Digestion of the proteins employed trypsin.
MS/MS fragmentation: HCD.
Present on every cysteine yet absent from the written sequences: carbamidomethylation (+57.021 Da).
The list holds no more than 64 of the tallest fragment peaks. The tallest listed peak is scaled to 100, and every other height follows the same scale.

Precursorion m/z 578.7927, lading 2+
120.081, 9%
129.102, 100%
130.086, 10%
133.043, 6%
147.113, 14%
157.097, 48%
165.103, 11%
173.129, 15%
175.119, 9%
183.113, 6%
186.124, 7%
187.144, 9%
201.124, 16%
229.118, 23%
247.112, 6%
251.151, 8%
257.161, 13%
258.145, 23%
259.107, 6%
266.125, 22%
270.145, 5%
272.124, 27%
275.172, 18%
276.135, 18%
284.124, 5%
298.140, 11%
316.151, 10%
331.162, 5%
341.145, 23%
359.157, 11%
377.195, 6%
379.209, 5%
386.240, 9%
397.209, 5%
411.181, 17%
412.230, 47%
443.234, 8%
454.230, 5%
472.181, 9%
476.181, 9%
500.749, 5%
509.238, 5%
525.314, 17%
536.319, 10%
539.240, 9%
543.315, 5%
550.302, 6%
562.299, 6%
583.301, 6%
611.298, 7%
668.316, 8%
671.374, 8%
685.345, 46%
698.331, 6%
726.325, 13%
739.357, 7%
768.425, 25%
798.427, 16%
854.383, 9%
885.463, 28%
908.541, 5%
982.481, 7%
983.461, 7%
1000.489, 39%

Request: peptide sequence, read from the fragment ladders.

A neutral mass of 1155.571 Da follows from the precursor at m/z 578.7927 with charge 2+.

y ladder from the C-terminus, baseline water + proton = 19.018:
y1 147.113: +128.095 = K
y2 275.172: +128.059 = Q
y3 412.230: +137.058 = H
y4 525.314: +113.084 = L/I
y5 685.345: +160.031 = C(+57.02)
y6 798.427: +113.082 = L/I
y7 885.463: +87.036 = S
y8 1000.489: +115.026 = D
Gap between the last y ion and the whole peptide (MH+): 156.09 = maybe R, or G + V; order not shown

b ladder from the N-terminus, baseline proton = 1.007:
b 157.097: +156.090 = maybe R, or G + V; order not shown
b 272.124: +115.027 = D
b 359.157: +87.033 = S

That gives <gap 156.090>DSLCLHQK; these steps do not settle the rest. Read L as L or I.

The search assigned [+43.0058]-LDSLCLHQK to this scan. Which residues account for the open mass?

- [+43.0058]-L: calculated 156.090, observed 156.090
Whole peptide: calculated 1155.571 Da, measured 1155.571.

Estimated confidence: near certain
Peak labels:
| m/z | ion |
|---|---|
| 129.102 | a1 |
| 130.086 | y1-NH3 |
| 133.043 | C(cam) immonium |
| 147.113 | y1 |
| 157.097 | b1 |
| 173.129 | internal SL-CO |
| 183.113 | internal SL-H2O |
| 201.124 | internal SL |
| 251.151 | internal LH |
| 257.161 | y2-H2O |
| 258.145 | y2-NH3 |
| 266.125 | internal HQ |
| 272.124 | b2 |
| 275.172 | y2 |
| 298.140 | internal DSL-H2O |
| 316.151 | internal DSL |
| 331.162 | a3 |
| 341.145 | b3-H2O |
| 359.157 | b3 |
| 379.209 | internal LHQ |
| 411.181 | internal CLH |
| 412.230 | y3 |
| 443.234 | y7++ |
| 454.230 | b4-H2O |
| 476.181 | internal DSLC |
| 500.749 | y8++ |
| 525.314 | y4 |
| 539.240 | internal CLHQ |
| 668.316 | y5-NH3 |
| 685.345 | y5 |
| 798.427 | y6 |
| 885.463 | y7 |
| 982.481 | y8-H2O |
| 983.461 | y8-NH3 |
| 1000.489 | y8 |